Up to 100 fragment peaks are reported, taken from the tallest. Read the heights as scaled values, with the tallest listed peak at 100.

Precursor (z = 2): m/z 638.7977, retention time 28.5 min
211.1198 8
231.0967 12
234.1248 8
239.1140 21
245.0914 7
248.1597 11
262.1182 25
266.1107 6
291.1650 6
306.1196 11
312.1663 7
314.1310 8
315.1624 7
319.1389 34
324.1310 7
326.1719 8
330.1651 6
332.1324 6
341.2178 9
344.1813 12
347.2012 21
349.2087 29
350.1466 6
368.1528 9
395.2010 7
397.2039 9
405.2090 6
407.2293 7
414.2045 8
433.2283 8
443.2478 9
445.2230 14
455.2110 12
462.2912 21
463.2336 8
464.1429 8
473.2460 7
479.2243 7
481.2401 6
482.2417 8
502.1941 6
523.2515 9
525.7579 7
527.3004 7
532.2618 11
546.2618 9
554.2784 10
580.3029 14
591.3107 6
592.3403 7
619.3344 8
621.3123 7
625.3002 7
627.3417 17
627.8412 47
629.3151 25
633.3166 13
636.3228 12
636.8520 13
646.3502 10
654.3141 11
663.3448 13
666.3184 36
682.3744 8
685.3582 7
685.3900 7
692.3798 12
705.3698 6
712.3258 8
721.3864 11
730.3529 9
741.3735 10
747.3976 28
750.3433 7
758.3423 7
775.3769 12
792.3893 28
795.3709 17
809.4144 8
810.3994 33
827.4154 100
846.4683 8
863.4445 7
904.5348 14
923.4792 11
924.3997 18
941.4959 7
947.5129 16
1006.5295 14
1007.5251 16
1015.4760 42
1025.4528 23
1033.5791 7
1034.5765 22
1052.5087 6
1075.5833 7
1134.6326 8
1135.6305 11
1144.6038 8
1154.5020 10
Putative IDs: {"NFGMPTPHGYR": "almost certain, 99%"}
Elemental formula: C57H81N17O15S
Precursor error: -0.8 ppm
Share of listed intensity explained: 21%
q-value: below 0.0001
Neutral mass: 1275.581 Da
Ions assigned: 395.2010 y3 +GYR, 532.2618 y4 +H, 629.3151 y5 +P, 315.1624 y5++, 827.4154 y7 +PT, 1015.4760 y9 +GM, 262.1182 b2 +NF, 319.1389 b3 +G, 405.2090 y7-H2O++, 245.0914 b2-NH3, 234.1248 a2

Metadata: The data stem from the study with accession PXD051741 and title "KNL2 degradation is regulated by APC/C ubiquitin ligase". Organism(s): Arabidopsis thaliana. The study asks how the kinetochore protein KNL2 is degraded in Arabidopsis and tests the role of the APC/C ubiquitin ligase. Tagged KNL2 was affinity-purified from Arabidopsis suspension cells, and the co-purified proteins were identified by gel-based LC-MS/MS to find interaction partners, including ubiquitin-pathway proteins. Sample details: extract: IgG bead affinity purification, in-gel tryptic digest. Digestion enzyme: trypsin. Instrument = maXis.